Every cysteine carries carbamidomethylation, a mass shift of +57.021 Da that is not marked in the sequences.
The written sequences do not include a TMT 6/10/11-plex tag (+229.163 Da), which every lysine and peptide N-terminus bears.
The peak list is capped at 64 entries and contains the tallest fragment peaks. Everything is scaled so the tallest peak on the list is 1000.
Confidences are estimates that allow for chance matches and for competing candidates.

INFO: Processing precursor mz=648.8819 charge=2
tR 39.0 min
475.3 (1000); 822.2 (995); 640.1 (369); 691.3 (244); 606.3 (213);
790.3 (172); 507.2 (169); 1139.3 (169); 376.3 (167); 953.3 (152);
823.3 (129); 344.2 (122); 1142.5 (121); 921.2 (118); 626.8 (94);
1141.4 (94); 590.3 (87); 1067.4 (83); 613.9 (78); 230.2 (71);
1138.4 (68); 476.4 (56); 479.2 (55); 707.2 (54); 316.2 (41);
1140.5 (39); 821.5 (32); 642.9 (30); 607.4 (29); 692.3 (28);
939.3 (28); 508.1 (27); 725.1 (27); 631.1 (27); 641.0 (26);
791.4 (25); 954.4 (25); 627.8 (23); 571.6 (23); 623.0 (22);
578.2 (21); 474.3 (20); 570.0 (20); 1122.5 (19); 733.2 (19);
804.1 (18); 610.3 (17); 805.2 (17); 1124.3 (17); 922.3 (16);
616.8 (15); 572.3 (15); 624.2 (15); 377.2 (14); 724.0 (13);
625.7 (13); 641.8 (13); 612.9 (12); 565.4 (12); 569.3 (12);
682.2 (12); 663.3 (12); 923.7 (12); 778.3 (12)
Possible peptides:
1. NYVTDVK (99%)
Modifications: only the fixed ones
Chemical formula: C53[13C]8H99N11[15N]2O17
Calculated mass: 1295.7491 Da
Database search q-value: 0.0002
Source protein: Teneurin-2 (Tenm2, Q9WTS5)
Location: 2464-2470
Neutral mass: 1295.749 Da
Annotation: 316.2 [a1], 344.2 [b1], 376.3 [y1], 377.2 [y1 M+1], 475.3 [y2], 476.4 [y2 M+1], 479.2 [a2], 507.2 [b2], 508.1 [b2 M+1], 578.2 [a3], 590.3 [y3], 606.3 [b3], 607.4 [b3 M+1], 640.1 [precursor-H2O²⁺], 691.3 [y4], 692.3 [y4 M+1], 707.2 [b4], 790.3 [y5], 791.4 [y5 M+1], 822.2 [b5], 823.3 [b5 M+1], 921.2 [b6], 922.3 [b6 M+1], 953.3 [y6], 954.4 [y6 M+1]

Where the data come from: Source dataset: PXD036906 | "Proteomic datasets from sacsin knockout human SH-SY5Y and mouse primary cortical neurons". The sample was taken from Mus musculus. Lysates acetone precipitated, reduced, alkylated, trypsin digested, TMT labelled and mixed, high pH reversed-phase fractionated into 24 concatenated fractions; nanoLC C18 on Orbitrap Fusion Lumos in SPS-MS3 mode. Cleavage enzyme: trypsin. Fragmentation by CID. Low-resolution MS/MS; allow 0.5 m/z on fragment masses.